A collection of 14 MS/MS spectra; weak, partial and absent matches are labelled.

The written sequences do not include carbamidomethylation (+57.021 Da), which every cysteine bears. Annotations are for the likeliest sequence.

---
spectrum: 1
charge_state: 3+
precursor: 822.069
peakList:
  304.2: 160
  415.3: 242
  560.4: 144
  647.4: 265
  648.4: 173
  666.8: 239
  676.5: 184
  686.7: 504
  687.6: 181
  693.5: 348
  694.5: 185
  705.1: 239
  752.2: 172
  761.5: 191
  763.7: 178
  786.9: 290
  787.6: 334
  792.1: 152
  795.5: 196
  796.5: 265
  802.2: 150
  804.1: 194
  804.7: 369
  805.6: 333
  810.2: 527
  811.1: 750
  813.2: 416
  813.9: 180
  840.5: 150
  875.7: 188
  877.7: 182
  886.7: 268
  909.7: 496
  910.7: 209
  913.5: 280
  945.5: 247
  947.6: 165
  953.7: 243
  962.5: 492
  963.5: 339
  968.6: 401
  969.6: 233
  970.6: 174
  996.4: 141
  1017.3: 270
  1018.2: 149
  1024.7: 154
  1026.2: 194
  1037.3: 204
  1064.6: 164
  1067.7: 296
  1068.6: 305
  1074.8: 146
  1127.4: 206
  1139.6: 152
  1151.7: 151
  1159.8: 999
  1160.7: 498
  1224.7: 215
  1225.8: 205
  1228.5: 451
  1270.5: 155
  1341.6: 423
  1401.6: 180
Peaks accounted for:
- y5, 560.4
- y6, 647.4
- y7, 761.5
- y8, 875.7
- y9, 962.5
- b4, 415.3
- b9, 913.5
- b12, 1224.7
- b13++, 686.7
- b14++, 752.2
- b15++, 795.5
- b17++, 909.7
- b20++, 1074.8
- b22++, 1159.8
- y9-NH3, 945.5
- b19-H2O++, 1037.3
- y9 M+1, 963.5
- b12 M+1, 1225.8
Putative peptide: FPAVPNVTSPVDFMSNNSWGGIK
How sure: very likely, 90%
Lower-ranked matches: none close
Calculated mass: 2463.1893 Da | Explained intensity: 32% | Neutral mass: 2463.185 Da

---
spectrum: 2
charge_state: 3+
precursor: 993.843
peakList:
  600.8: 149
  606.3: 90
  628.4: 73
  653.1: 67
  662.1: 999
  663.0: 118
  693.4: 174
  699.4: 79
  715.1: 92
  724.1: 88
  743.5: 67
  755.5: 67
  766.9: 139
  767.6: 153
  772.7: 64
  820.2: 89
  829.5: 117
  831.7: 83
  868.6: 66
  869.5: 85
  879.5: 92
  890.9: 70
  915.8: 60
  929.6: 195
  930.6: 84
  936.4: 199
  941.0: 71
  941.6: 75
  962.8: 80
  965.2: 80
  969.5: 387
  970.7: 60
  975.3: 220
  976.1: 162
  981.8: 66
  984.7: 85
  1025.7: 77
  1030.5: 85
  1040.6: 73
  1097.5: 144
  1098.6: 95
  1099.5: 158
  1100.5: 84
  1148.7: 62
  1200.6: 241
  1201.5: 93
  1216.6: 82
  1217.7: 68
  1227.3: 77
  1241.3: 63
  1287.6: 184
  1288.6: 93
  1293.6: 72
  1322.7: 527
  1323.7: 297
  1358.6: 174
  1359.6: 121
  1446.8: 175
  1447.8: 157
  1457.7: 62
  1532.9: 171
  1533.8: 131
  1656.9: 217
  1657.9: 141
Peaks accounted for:
- y6, 755.5
- y8, 969.5
- y9, 1040.6
- y10, 1097.5
- y12, 1322.7
- y12++, 662.1
- y14, 1532.9
- y14++, 766.9
- y15++, 831.7
- y17++, 975.3
- y18++, 1025.7
- b7, 743.5
- b9, 929.6
- b10, 1030.5
- b11, 1216.6
- b13, 1446.8
- b13++, 724.1
- b15, 1656.9
- b17++, 941.6
- b23++, 1241.3
- b13-H2O++, 715.1
- b15-H2O++, 820.2
- b9 M+1, 930.6
- y8 M+1, 970.7
- y10 M+1, 1098.6
- b11 M+1, 1217.7
- y12 M+1, 1323.7
- b13 M+1, 1447.8
- y14 M+1, 1533.8
- b15 M+1, 1657.9
Putative peptide: VSADRLTSVTWTEPIPQGATIQESTYK selected as M+1
How sure: very likely, 90%
Lower-ranked matches: none close
Calculated mass: 2977.5033 Da | Explained intensity: 59% | Neutral mass: 2978.507 Da (M+1 peak)

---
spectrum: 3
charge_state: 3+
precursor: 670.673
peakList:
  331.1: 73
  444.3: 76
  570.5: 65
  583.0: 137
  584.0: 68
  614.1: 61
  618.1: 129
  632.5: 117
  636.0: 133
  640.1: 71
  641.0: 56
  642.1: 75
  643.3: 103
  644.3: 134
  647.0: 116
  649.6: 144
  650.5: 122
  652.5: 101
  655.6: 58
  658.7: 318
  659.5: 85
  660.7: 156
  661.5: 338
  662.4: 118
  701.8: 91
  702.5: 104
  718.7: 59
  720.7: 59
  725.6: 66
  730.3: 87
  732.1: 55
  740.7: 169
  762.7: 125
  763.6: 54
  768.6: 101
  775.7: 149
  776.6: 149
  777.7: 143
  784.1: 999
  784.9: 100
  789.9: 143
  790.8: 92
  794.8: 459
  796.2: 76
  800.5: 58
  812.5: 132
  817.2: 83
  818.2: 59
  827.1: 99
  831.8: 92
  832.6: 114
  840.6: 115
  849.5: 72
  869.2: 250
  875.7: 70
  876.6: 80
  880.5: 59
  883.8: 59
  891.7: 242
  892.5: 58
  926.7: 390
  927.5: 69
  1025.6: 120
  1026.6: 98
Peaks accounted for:
- y13++, 740.7
- y14++, 784.1
- y15++, 840.6
- y16++, 869.2
- y17++, 926.7
- b4, 331.1
- b5, 444.3
- b16++, 794.8
Putative peptide: ASDGISAEEDSKAVIDKFK
How sure: very likely, 90%
Lower-ranked matches: none close
Calculated mass: 2008.9953 Da | Explained intensity: 30% | Neutral mass: 2008.997 Da

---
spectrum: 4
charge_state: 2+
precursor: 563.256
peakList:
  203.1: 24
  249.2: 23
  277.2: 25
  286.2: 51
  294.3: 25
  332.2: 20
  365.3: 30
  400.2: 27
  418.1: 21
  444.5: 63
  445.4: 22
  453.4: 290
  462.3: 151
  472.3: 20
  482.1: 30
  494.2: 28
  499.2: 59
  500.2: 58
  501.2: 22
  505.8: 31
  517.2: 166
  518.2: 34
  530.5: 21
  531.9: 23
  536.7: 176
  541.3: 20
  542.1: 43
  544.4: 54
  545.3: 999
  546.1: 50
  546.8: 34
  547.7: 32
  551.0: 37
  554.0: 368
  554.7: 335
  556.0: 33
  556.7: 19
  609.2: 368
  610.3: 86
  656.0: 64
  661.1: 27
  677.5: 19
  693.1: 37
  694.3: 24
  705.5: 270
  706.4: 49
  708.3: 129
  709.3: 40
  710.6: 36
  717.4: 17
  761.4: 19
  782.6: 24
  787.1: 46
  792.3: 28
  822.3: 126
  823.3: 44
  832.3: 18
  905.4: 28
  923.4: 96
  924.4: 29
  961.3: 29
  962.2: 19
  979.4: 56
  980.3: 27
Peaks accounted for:
- y2, 294.3
- y3, 365.3
- y4, 494.2
- y5, 609.2
- y6, 708.3
- y7, 822.3
- y8, 923.4
- y8++, 462.3
- b2, 203.1
- b4, 418.1
- b5, 517.2
- b8, 832.3
- b9, 979.4
- y2-NH3, 277.2
- y8-H2O, 905.4
- y8-H2O++, 453.4
- b3-H2O, 286.2
- b4-H2O, 400.2
- b5-H2O, 499.2
- b9-H2O, 961.3
- precursor-H2O++, 554.0
- b5 M+1, 518.2
- y5 M+1, 610.3
- y6 M+1, 709.3
- y7 M+1, 823.3
- y8 M+1, 924.4
- b9 M+1, 980.3
Putative peptide: DSTNVDEAFK
How sure: near certain, 99%
Lower-ranked matches: none close
Calculated mass: 1124.4986 Da | Explained intensity: 45% | Neutral mass: 1124.497 Da

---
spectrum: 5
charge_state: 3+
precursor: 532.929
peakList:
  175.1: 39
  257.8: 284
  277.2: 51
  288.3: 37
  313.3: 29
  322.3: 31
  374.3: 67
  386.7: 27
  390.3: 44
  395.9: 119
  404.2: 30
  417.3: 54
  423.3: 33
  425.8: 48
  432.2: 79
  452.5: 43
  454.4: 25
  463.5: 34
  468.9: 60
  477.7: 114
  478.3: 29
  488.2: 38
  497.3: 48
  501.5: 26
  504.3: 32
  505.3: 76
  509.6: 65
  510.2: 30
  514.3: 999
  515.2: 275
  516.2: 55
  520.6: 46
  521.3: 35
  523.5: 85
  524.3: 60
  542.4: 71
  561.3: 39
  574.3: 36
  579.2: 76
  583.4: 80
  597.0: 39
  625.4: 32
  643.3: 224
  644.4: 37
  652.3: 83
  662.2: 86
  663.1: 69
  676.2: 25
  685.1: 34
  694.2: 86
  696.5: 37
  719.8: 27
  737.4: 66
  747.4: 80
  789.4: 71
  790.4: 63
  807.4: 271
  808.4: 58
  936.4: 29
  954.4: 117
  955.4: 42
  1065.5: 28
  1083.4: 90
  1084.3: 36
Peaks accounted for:
- y1, 175.1
- y2, 288.3
- y3, 417.3
- y4, 514.3
- y4++, 257.8
- y5, 643.3
- y6++, 395.9
- y9++, 583.4
- y11++, 719.8
- b4, 432.2
- b5, 579.2
- b6, 694.2
- b7, 807.4
- b8, 954.4
- b8++, 477.7
- b9, 1083.4
- y4-NH3, 497.3
- y5-H2O, 625.4
- b5-H2O, 561.3
- b7-H2O, 789.4
- b8-H2O, 936.4
- b9-H2O, 1065.5
- y4 M+1, 515.2
- y5 M+1, 644.4
- b7 M+1, 808.4
- b8 M+1, 955.4
- b9 M+1, 1084.3
Putative peptide: GTLCFDLFEPEIR
How sure: near certain, 99%
Lower-ranked matches: none close
Calculated mass: 1595.7654 Da | Explained intensity: 65% | Neutral mass: 1595.765 Da

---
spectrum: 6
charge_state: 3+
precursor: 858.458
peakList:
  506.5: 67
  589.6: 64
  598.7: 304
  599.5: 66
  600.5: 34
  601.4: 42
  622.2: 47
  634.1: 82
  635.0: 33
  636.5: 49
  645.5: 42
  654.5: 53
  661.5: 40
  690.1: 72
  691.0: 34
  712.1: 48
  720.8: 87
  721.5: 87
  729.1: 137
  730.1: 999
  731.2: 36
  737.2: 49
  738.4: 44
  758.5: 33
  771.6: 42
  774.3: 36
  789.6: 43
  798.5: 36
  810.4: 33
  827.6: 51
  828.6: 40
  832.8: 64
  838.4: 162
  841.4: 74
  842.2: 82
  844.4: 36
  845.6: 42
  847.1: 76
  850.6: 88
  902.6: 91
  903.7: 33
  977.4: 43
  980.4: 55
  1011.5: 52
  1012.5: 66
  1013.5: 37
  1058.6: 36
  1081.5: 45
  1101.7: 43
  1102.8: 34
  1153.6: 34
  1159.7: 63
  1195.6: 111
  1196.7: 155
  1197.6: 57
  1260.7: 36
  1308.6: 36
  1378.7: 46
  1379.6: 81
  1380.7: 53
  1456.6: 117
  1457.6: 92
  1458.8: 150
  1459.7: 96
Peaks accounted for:
- y8, 827.6
- y10, 1011.5
- y12, 1195.6
- y12++, 598.7
- y13++, 634.1
- b5, 622.2
- b12, 1378.7
- b17++, 902.6
- y8-NH3, 810.4
- b13-NH3, 1458.8
- b13-NH3 M+1, 1459.7
Putative peptide: ELTDYPKPYTVAPSPSGGILLQAR
How sure: very likely, 90%
Lower-ranked matches: none close
Calculated mass: 2572.3537 Da | Explained intensity: 21% | Neutral mass: 2572.352 Da

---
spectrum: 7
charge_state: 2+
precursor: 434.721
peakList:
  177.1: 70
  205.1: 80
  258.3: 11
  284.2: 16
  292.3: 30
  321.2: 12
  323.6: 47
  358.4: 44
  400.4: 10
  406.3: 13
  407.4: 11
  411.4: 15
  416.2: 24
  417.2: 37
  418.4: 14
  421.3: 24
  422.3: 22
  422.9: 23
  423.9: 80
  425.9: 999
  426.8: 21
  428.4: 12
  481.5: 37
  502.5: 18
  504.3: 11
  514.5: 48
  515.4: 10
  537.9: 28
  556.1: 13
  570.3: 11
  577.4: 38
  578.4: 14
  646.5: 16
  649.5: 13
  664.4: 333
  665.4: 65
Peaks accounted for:
- y4, 577.4
- y5, 664.4
- b2, 205.1
- b3, 292.3
- b4-H2O, 421.3
- a2, 177.1
- precursor-H2O++, 425.9
- y4 M+1, 578.4
- y5 M+1, 665.4
Putative peptide: GFSFPWK
How sure: likely, 80%
Lower-ranked matches: none close
Neutral mass: 867.427 Da

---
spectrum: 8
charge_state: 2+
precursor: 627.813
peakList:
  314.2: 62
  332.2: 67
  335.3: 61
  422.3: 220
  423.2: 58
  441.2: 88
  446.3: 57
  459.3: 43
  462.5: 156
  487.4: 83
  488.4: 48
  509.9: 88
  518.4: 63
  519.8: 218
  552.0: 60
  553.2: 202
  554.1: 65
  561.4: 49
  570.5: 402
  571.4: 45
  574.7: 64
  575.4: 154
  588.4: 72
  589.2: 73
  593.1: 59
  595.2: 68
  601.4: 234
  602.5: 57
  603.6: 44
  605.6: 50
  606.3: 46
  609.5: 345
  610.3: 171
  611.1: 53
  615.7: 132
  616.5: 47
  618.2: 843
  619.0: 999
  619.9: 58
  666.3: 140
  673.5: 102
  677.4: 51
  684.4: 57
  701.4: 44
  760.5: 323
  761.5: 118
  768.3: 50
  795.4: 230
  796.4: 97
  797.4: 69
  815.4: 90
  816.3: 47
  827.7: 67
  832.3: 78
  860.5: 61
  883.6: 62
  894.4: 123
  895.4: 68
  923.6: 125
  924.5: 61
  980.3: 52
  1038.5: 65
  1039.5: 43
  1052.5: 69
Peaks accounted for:
- y4, 487.4
- y6, 673.5
- y7, 760.5
- y8, 923.6
- y8++, 462.5
- y9, 1038.5
- y9++, 519.8
- y10++, 570.5
- b3, 332.2
- b7, 768.3
- b9, 980.3
- b3-H2O, 314.2
- precursor-H2O++, 619.0
- y7 M+1, 761.5
- y8 M+1, 924.5
- y9 M+1, 1039.5
Putative peptide: DTDYSADLVKK
How sure: near certain, 99%
Lower-ranked matches: none close
Calculated mass: 1253.6139 Da | Explained intensity: 37% | Protein match: Choline transporter-like protein (CGI_10020454, K1RSZ8) | Residues: 142-152 | Neutral mass: 1253.611 Da

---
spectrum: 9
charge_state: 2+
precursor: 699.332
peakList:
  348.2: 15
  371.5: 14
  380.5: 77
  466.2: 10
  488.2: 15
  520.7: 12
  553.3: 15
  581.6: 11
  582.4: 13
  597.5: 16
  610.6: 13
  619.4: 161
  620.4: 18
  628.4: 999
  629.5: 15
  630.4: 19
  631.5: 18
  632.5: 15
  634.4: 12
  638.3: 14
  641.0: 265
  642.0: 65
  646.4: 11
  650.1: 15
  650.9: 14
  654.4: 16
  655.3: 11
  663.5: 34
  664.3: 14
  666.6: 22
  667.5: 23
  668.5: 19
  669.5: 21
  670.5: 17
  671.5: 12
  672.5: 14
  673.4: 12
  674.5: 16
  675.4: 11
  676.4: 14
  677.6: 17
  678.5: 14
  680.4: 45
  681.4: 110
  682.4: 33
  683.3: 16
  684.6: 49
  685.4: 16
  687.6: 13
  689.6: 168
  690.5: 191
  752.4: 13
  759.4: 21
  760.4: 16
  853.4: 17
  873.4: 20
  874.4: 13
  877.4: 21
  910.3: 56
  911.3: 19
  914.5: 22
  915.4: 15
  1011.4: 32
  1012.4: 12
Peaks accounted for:
- y9, 910.3
- y10, 1011.4
- y12++, 628.4
- y12-H2O++, 619.4
- precursor-H2O++, 690.5
- y9 M+1, 911.3
- y10 M+1, 1012.4
Putative peptide: AAPFTGTNSSETSK
How sure: near certain, 99%
Lower-ranked matches: none close
Calculated mass: 1396.6470 Da | Explained intensity: 48% | Neutral mass: 1396.649 Da

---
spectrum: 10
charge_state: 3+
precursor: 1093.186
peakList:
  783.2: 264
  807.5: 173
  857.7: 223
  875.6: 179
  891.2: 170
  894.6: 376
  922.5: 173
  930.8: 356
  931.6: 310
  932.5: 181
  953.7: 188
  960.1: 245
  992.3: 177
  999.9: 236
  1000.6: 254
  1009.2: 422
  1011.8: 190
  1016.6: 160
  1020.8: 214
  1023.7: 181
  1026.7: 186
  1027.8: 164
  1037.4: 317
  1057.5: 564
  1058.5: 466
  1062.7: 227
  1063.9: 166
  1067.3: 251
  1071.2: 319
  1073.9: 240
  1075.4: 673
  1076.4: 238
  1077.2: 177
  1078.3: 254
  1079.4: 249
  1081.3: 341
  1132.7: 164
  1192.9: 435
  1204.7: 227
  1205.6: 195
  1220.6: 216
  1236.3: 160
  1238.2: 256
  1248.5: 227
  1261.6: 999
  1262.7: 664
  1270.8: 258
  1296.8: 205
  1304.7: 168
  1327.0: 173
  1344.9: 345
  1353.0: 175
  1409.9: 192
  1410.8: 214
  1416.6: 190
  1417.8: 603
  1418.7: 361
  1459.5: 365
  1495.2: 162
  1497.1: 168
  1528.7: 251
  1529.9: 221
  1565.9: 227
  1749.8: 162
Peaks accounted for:
- y7, 807.5
- y8, 894.6
- y9, 1057.5
- y10, 1204.7
- y11, 1261.6
- y13, 1417.8
- y16, 1749.8
- y16++, 875.6
- b14, 1528.7
- b16++, 857.7
- b17++, 930.8
- b19++, 1009.2
- b20++, 1037.4
- b22++, 1192.9
- b23++, 1236.3
- b25++, 1353.0
- b26++, 1409.9
- b27++, 1459.5
- b24-H2O++, 1270.8
- y9 M+1, 1058.5
- y10 M+1, 1205.6
- y11 M+1, 1262.7
- y13 M+1, 1418.7
Putative peptide: LGEAHSQTEM(ox)SDLIGQFGVGFYSSFLVADR
How sure: very likely, 90%
Lower-ranked matches: none close
Calculated mass: 3276.5397 Da | Explained intensity: 46% | Neutral mass: 3276.536 Da

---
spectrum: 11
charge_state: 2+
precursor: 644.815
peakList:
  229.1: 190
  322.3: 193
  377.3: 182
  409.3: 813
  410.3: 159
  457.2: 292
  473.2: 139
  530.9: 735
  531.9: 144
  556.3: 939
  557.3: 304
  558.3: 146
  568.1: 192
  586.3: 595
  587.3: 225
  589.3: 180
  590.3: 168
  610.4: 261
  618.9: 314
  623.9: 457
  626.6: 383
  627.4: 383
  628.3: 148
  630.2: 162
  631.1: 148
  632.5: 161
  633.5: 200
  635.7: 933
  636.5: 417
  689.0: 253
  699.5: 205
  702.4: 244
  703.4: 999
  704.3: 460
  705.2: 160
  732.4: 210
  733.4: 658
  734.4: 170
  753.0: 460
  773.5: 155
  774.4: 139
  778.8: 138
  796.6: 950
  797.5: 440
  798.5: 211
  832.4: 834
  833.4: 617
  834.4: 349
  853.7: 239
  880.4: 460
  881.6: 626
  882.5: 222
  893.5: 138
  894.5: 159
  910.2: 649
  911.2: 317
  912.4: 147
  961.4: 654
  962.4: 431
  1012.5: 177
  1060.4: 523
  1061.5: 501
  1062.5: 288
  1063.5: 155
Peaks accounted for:
- y2, 322.3
- y3, 409.3
- y4, 556.3
- y5, 703.4
- y6, 832.4
- y7, 961.4
- y8, 1060.4
- y8++, 530.9
- b2, 229.1
- b4, 457.2
- b5, 586.3
- b6, 733.4
- b7, 880.4
- precursor-H2O++, 635.7
- y3 M+1, 410.3
- y4 M+1, 557.3
- b5 M+1, 587.3
- y5 M+1, 704.3
- b6 M+1, 734.4
- y7 M+1, 962.4
Putative peptide: LDVEEFFSFR
How sure: near certain, 99%
Lower-ranked matches: none close
Calculated mass: 1287.6136 Da | Explained intensity: 46% | Neutral mass: 1287.615 Da

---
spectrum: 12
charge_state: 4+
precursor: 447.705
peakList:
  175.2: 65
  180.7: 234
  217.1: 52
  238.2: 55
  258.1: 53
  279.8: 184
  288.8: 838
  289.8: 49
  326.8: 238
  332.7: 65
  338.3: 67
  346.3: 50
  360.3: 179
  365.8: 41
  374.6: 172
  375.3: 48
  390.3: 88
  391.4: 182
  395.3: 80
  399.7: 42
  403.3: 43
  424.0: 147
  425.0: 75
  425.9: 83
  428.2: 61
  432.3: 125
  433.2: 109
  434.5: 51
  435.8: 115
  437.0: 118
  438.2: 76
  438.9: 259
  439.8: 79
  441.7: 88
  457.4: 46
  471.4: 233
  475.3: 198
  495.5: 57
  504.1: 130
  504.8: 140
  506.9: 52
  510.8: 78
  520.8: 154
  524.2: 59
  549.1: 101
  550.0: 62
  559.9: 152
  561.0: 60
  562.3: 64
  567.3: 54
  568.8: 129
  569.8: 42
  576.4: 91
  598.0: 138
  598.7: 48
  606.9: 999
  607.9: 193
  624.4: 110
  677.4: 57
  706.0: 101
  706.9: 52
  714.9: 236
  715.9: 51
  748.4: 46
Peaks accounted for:
- y1, 175.2
- y3, 360.3
- y3++, 180.7
- y4, 475.3
- y5, 576.4
- y5++, 288.8
- y7, 748.4
- y7++, 374.6
- y9++, 504.1
- y10++, 568.8
- b2, 258.1
- b3, 395.3
- b4, 524.2
- b5++, 326.8
- b6++, 391.4
- b7++, 471.4
- b8++, 520.8
- b9++, 549.1
- b10++, 606.9
- b12++, 714.9
- b10-H2O++, 598.0
- b12-H2O++, 706.0
Putative peptide: TRHEQECVGDTDGKR
How sure: very likely, 90%
Lower-ranked matches: none close
Calculated mass: 1786.8017 Da | Explained intensity: 57% | Neutral mass: 1786.791 Da

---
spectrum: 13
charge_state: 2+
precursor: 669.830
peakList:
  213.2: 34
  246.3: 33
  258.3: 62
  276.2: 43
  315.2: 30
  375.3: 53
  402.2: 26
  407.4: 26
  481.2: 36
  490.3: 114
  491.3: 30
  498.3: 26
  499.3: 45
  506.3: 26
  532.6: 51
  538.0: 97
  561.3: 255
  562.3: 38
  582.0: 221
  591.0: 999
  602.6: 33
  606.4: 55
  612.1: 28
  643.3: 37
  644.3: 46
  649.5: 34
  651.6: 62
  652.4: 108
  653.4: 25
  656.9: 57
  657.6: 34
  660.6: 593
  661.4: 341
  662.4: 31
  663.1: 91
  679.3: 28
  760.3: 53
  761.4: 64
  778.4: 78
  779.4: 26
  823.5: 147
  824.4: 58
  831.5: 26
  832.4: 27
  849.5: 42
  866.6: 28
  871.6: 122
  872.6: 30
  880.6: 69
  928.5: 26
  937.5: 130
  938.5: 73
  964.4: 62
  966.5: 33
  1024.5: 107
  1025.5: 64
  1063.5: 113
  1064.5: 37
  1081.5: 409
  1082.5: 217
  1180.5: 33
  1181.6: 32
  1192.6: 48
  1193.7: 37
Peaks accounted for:
- y2, 276.2
- y3, 375.3
- y4, 490.3
- y5, 561.3
- y7, 823.5
- y8, 937.5
- y9, 1024.5
- y10, 1081.5
- y11, 1180.5
- y11++, 591.0
- b4, 315.2
- b5, 402.2
- b7, 679.3
- b8, 778.4
- b9, 849.5
- b10, 964.4
- b11, 1063.5
- b12, 1192.6
- y11-H2O++, 582.0
- b6-H2O, 498.3
- b6-NH3, 499.3
- b8-H2O, 760.3
- b8-NH3, 761.4
- b9-H2O, 831.5
- b9-NH3, 832.4
- y4 M+1, 491.3
- y5 M+1, 562.3
- b8 M+1, 779.4
- y7 M+1, 824.4
- y8 M+1, 938.5
- y9 M+1, 1025.5
- y10 M+1, 1082.5
- b12 M+1, 1193.7
Putative peptide: SAVGSNYVADVEK
How sure: near certain, 99%
Lower-ranked matches: none close
Calculated mass: 1337.6463 Da | Explained intensity: 62% | Neutral mass: 1337.645 Da

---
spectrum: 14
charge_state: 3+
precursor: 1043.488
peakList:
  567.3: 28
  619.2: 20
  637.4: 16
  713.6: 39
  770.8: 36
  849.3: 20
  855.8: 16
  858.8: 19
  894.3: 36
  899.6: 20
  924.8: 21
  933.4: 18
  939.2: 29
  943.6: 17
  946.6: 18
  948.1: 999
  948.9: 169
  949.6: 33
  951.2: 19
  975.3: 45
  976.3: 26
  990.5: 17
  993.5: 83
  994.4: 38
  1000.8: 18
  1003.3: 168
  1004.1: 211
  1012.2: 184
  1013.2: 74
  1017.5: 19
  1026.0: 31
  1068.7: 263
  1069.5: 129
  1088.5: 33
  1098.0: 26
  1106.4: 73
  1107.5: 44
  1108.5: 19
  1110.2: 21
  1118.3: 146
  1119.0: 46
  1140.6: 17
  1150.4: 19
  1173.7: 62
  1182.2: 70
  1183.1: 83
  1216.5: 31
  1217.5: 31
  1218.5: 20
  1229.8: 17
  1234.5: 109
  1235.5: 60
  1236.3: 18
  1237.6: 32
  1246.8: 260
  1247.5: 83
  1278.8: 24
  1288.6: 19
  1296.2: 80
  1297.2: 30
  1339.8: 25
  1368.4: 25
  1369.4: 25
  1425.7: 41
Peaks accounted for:
- y4, 567.3
- y13++, 770.8
- y17++, 948.1
- y18++, 1012.2
- y19++, 1068.7
- y20++, 1118.3
- y21++, 1182.2
- y22++, 1246.8
- y23++, 1296.2
- y24++, 1339.8
- y25++, 1368.4
- b8, 894.3
- b9, 993.5
- b10, 1106.4
- b11, 1234.5
- b6-H2O, 619.2
- b9-H2O, 975.3
- b10-H2O, 1088.5
- b11-H2O, 1216.5
- y18-H2O++ or y18-NH3++, 1003.3
- b9 M+1, 994.4
- b11 M+1, 1235.5
Putative peptide: DYDGSVEQVIQPSGIDWGGTKVDDAYWK
How sure: near certain, 99%
Lower-ranked matches: none close
Calculated mass: 3127.4411 Da | Explained intensity: 63% | Neutral mass: 3127.442 Da

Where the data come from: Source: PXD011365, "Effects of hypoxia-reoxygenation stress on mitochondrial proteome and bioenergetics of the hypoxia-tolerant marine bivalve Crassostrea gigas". Species sampled: Magallana gigas. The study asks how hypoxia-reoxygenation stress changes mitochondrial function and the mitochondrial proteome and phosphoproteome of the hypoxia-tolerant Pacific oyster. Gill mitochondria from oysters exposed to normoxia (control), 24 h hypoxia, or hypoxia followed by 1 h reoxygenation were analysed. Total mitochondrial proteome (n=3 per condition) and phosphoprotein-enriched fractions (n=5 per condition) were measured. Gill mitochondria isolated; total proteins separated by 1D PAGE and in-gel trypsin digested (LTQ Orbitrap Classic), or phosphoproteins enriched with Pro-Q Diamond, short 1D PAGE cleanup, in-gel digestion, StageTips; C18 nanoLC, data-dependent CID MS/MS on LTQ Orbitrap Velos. Enzymatic digestion was performed using trypsin. Fragment tolerance: 0.5 m/z.